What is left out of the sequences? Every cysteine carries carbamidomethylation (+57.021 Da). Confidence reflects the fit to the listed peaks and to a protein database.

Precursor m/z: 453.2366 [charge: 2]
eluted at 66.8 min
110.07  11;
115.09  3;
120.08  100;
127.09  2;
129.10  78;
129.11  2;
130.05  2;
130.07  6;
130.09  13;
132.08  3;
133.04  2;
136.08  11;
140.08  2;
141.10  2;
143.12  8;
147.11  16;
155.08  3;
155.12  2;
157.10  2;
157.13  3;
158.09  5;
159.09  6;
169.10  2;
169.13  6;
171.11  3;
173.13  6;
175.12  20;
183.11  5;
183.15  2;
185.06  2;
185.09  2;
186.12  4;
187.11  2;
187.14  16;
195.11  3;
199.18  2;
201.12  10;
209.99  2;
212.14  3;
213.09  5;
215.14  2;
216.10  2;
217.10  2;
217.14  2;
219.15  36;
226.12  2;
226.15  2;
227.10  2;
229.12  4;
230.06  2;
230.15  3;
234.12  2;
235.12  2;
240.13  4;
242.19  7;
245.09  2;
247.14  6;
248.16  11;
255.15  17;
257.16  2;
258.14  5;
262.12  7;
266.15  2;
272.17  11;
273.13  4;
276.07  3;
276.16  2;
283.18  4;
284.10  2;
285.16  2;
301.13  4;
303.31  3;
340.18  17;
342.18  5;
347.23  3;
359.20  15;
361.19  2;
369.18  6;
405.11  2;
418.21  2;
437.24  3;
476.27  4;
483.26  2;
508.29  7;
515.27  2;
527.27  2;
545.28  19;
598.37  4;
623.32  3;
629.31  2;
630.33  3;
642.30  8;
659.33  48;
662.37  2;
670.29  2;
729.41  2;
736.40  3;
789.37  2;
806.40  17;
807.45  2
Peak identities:
120.08,immonium F
157.10,int(SP-CO)
158.09,y1-NH3
159.09,immonium W
175.12,y1
185.09,int(SP)
219.15,a2
234.12,int(FN-CO)
247.14,b2
255.15,y2-NH3
262.12,int(FN)
272.17,y2
273.13,int(NW-CO)
301.13,int(NW)
342.18,y3-NH3
359.20,y3
361.19,b3
527.27,y4-H2O
545.28,y4
642.30,y5-NH3
659.33,y5
789.37,y6-NH3
806.40,y6
Top hit: VFNWSPR 99%
PTMs: none
Elemental formula: C43H60N12O10
Monoisotopic mass: 904.4555 Da
Explained intensity: 47%
Bonds covered: 6 of 6
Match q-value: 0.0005
Protein match: Intraflagellar transport protein 172 homolog (Ift172, Q6VH22)
Location: 265-271
Organism: Mus musculus
Measured neutral mass: 904.459 Da
Order not fixed by the main ion series: none

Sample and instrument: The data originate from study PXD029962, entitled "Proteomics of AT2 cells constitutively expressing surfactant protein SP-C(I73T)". The sample is from Mus musculus. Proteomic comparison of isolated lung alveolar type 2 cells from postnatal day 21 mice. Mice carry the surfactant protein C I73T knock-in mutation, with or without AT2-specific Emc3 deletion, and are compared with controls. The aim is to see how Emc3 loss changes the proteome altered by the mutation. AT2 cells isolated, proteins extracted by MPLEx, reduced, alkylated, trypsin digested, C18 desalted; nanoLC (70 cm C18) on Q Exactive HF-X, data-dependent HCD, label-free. Recorded for this sample: strain: C57BL/6J; material: isolated lung alveolar type 2 cells; genotype: Sftpc I73T knock-in (I73T/CreERT). The digesting enzyme was trypsin. The experiment used HCD for fragmentation.